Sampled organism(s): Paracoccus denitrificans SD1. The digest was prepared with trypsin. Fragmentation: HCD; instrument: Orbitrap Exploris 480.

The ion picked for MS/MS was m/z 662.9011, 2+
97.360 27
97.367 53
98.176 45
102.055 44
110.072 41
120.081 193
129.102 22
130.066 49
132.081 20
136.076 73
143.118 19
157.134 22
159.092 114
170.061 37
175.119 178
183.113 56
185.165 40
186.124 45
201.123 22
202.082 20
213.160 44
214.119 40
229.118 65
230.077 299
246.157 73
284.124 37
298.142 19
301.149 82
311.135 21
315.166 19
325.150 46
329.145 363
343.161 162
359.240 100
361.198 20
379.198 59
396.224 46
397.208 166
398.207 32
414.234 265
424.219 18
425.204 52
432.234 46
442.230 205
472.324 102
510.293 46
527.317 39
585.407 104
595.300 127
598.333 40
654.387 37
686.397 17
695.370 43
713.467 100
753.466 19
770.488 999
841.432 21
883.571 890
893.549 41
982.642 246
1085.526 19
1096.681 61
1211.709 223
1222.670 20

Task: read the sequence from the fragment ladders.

Precursor m/z 662.9011, charge 2+, neutral mass 1323.788 Da.

Reading from the C-terminal end, the y series starts at water plus a proton (19.018):
y1 175.119: +156.101 = R
y2 246.157: +71.038 = A
y3 359.240: +113.083 = L/I
y4 472.324: +113.084 = L/I
y5 585.407: +113.083 = L/I
y6 713.467: +128.060 = Q
y7 770.488: +57.021 = G
y8 883.571: +113.083 = L/I
y9 982.642: +99.071 = V
y10 1096.681: +114.039 = N
y11 1211.709: +115.028 = a gap consistent with D
From the last y ion to the intact peptide (MH+): 113.09 = L/I

b ladder (N-terminus first), start = proton (1.007):
b2 229.118: +228.111 = possibly D + L/I, or E + V, or M + P (order not shown)
b3 343.161: +114.043 = N
b4 442.230: +99.069 = V

Result: L[gap 115.028]NVLGQLLLAR, incomplete where a mass is shown. L stands for leucine or isoleucine, which have the same mass.

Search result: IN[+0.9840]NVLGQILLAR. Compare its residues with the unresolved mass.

N[+0.9840] accounts for the 115.028 gap (calc. 115.027).
Calculated mass 1323.787 Da; observed 1323.788 Da.

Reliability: very strong, 99%
Peaks accounted for: 770.488 (y_7+), 883.571 (y_8+), 329.145 (N[+0.9840]NV internal), 230.077 (N[+0.9840]N internal), 414.234 (a_4+), 982.642 (y_9+), 1211.709 (y_11+), 442.230 (b_4+), 175.119 (y_1+), 343.161 (b_3+), 585.407 (y_5+), 472.324 (y_4+), 359.240 (y_3+), 713.467 (y_6+), 246.157 (y_2+), 229.118 (b_2+), 1096.681 (y_10+), 425.204 (b_4-NH3+), 325.150 (b_3-H2O+), 186.124 (NV-CO internal), 213.160 (VL internal), 185.165 (VL-CO internal), 214.119 (NV internal), 654.387 (p-NH3++), 201.123 (a_2+), 202.082 (N[+0.9840]N-CO internal), 315.166 (a_3+), 753.466 (y_7-NH3+), 424.219 (b_4-H2O+)